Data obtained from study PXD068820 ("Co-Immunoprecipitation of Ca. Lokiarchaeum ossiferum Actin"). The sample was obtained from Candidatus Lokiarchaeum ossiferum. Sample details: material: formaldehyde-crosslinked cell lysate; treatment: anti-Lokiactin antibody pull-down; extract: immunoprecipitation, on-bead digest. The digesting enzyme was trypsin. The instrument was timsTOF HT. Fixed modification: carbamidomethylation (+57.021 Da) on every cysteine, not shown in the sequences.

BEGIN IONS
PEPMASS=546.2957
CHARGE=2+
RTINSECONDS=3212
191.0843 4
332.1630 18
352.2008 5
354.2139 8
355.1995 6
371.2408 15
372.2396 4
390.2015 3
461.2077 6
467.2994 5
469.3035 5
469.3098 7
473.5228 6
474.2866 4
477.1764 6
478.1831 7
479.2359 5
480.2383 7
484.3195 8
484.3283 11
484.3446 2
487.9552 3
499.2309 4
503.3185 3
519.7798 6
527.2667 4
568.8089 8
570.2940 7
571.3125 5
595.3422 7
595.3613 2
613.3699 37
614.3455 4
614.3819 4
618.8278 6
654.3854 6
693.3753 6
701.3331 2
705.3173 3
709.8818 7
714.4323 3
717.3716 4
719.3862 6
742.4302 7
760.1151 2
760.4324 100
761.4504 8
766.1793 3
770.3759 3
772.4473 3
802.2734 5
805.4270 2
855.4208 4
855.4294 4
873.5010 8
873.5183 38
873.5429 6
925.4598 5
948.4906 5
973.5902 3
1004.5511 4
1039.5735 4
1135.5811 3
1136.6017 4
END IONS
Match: SMIFELPVR
Reliability: 99%
Monoisotopic mass: 1090.5845 Da
Precursor error: -7.0 ppm
Matched intensity: 51%
Bonds covered: 6 of 8
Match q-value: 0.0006
Source protein: YDG domain-containing protein (NEF87_000485, A0ABY6HL02)
Observed mass: 1090.577 Da
Residues the ladder does not order: P7-R9
Annotated peaks:
mz,ion
191.0843,a2
332.1630,b3
354.2139,y3-NH3
371.2408,y3
390.2015,int IFE
467.2994,y4-NH3
479.2359,b4
484.3283,y4
595.3613,y5-H2O
613.3699,y5
742.4302,y6-H2O
760.4324,y6
873.5183,y7
1004.5511,y8